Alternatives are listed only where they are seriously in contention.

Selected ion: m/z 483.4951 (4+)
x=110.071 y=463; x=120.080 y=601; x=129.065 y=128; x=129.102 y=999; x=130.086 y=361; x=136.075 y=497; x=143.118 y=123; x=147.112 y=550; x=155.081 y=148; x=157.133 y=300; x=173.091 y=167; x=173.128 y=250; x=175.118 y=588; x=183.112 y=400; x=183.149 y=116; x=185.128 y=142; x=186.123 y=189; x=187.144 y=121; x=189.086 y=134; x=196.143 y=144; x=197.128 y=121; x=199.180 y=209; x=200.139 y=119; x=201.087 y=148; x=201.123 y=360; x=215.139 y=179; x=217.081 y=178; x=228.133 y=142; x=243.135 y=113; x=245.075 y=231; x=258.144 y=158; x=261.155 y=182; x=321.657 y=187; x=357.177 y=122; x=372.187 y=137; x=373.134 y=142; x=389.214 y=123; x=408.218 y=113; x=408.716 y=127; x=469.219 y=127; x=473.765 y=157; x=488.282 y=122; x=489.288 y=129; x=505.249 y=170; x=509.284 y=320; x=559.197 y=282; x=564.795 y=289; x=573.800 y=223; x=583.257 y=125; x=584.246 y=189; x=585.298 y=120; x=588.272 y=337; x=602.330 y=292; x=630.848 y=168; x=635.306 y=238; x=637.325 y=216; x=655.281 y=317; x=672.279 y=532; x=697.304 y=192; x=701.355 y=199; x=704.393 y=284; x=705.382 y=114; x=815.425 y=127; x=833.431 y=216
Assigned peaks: {"147.112": "y1", "704.393": "y6", "833.431": "y7", "473.765": "y8²⁺", "509.284": "y9²⁺", "573.800": "y10²⁺", "672.279": "b7", "129.102": "y1-H2O", "130.086": "y1-NH3", "258.144": "y2-H2O", "815.425": "y7-H2O", "408.218": "y7-H2O²⁺", "408.716": "y7-NH3²⁺", "564.795": "y10-H2O²⁺", "183.149": "a2", "559.197": "internal PSDSGD"}
Proposed sequence: LPSDSGDLEALEGKDKEK, 0.90
Modifications: none; Formula: C81H135N21O33; Monoisotopic mass: 1929.9531 Da; Intensity explained: 32%; Bond coverage: 7 of 17; Observed mass: 1929.951 Da

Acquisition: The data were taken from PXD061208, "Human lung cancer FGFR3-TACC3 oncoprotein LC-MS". In terms of species, the sample is from Homo sapiens. Proteins were subjected to digestion with trypsin. Instrument and fragmentation method: Orbitrap Exploris 480, HCD.